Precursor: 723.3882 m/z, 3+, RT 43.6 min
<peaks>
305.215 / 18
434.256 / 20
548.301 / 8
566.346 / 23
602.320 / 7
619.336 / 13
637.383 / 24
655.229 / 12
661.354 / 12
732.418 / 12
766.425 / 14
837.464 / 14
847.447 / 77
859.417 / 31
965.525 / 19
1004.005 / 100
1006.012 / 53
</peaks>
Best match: (+304.21)-ENAIDRAEQAEADK(+304.21)
Estimated probability: 60%
Alternative assignments: (+304.21)-ENALDRAEQAEADK(+304.21) (35%)
Mass alone cannot separate the I and L versions.
Observed mass: 2167.143 Da
Ions assigned (best match): 566.346 is y2; 637.383 is y3; 766.425 is y4; 837.464 is y5; 965.525 is y6; 661.354 is y9(2+); 434.256 is b1; 548.301 is b2; 619.336 is b3; 732.418 is b4; 847.447 is b5; 602.320 is b8(2+); 859.417 is b13(2+); 305.215 is intact tag

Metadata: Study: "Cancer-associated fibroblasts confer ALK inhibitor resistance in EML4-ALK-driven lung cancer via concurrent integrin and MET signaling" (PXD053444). The sample derives from Homo sapiens. Urea lysis, reduction/alkylation, Lys-C digestion, TMTpro 16-plex labelling, pooling, high-pH reversed-phase fractionation into 24 concatenated fractions; nanoLC C18 120-min gradient, Q Exactive HF-X, top-20 DDA. Sample conditions: run type: fraction series; extract: whole proteome (no phospho-enrichment); tmt channels: vehicle (DMSO) or ALK inhibitor (AL1), monoculture or coculture with fibroblasts, 4 replicates each; fraction: 04.